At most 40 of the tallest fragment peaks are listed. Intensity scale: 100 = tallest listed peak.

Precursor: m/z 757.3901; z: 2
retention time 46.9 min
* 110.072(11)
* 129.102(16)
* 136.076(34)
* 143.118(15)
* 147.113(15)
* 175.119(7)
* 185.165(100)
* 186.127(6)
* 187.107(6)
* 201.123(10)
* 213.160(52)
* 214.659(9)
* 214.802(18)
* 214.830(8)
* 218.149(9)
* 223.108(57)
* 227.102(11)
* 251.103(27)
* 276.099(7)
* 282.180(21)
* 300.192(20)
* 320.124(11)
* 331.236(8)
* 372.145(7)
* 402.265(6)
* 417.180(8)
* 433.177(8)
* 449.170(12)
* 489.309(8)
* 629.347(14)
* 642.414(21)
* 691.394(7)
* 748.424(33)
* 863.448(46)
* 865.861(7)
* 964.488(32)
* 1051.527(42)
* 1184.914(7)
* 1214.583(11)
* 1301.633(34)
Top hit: LVSYSTN(+0.98)GTTSALAK
Conf.: 99%
Formula: C65H108N16O25
Monoisotopic mass: 1512.7672 Da
Matched intensity: 76%
Cleavages seen: 12 of 14
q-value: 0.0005
Neutral mass: 1512.766 Da
Annotated peaks: 129.102 -> y1-H2O; 136.076 -> imm(Y); 147.113 -> y1; 185.165 -> a2; 187.107 -> int VS; 201.123 -> y2-NH3; 213.160 -> b2; 218.149 -> y2; 223.108 -> int SY-CO; 251.103 -> int SY; 282.180 -> b3-H2O; 300.192 -> b3; 331.236 -> y3; 402.265 -> y4; 489.309 -> y5; 691.394 -> y7; 748.424 -> y8; 863.448 -> y9; 964.488 -> y10; 1051.527 -> y11; 1214.583 -> y12; 1301.633 -> y13

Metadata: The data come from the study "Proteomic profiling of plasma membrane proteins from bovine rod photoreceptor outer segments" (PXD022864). Organisms in this study: Bos taurus and Mus musculus. Sample conditions: material: retina serial section; section number: 2. The digestion used trypsin. Precursors were fragmented using HCD; instrument: Q Exactive HF.